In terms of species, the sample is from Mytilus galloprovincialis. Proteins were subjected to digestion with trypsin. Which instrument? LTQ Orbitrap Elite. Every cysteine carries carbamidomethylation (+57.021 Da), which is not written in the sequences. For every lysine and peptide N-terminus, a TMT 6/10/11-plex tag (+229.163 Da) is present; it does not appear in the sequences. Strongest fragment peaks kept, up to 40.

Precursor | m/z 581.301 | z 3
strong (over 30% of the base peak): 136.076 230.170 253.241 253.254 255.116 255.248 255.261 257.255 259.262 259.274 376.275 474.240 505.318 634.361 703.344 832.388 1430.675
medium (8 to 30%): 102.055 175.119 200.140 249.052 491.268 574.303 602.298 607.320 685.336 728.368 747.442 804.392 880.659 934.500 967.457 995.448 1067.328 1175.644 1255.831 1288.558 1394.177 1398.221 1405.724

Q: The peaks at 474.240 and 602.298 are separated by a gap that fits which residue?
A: With a residue mass of 128.059, glutamine (Q) matches the gap of 128.058.

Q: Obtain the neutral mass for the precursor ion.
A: 1740.881 Da, from (m/z − 1.00728) × 3.

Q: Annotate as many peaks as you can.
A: 102.055 [E immonium]; 136.076 [Y immonium]; 230.170 [cleaved tag]; 376.275 [y1]; 474.240 [b2]; 505.318 [y2]; 574.303 [a3]; 602.298 [b3]; 634.361 [y3]; 685.336 [b4-H2O]; 703.344 [b4]; 747.442 [y4]; 804.392 [a5]; 832.388 [b5]; 967.457 [a6]; 995.448 [b6]

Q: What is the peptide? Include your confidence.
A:
- EDQTEYLEEK | 0.99

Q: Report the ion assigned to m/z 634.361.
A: The peak at m/z 634.361 is the ion y3, which here means the last 3 residues (EEK), charge 1+.